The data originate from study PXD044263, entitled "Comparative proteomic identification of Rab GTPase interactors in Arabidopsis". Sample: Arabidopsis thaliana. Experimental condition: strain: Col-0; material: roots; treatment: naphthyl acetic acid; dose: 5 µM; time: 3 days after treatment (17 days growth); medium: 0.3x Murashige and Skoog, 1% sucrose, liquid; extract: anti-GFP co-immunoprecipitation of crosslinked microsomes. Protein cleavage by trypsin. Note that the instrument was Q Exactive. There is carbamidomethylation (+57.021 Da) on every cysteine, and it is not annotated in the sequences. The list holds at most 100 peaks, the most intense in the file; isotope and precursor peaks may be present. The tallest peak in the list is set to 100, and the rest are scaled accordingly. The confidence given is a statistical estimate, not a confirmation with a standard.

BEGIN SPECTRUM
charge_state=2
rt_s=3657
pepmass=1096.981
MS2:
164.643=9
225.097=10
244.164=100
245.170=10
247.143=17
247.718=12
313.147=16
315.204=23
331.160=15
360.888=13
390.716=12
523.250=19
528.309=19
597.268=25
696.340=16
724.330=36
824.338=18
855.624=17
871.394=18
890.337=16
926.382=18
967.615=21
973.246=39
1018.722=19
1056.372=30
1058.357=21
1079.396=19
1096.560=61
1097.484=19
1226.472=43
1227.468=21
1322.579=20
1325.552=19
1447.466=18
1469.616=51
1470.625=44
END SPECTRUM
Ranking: {"KSDMYVFCCSYSHNVAPK": "probable, 90%"}
Modified residues: only the fixed ones | Formula: C95H141N25O29S3 | Theoretical neutral mass: 2191.9489 Da | Intensity explained: 49% | Backbone bonds with an ion: 7 of 17 | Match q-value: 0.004 | Order not fixed by the main ion series: K1-D3, M4-V6, C8-H13, P17-K18
Ion assignments: int SH = 225.097 | y2 = 244.164 | y2 isotope = 245.170 | int VF = 247.143 | b3-H2O = 313.147 | y3 = 315.204 | b3 = 331.160 | y5 = 528.309 | a6 = 696.340 | b6 = 724.330 | b13-H2O 2+ = 824.338 | b7 = 871.394 | b14 2+ = 890.337 | y11 = 1322.579 | y12 = 1469.616 | y12 isotope = 1470.625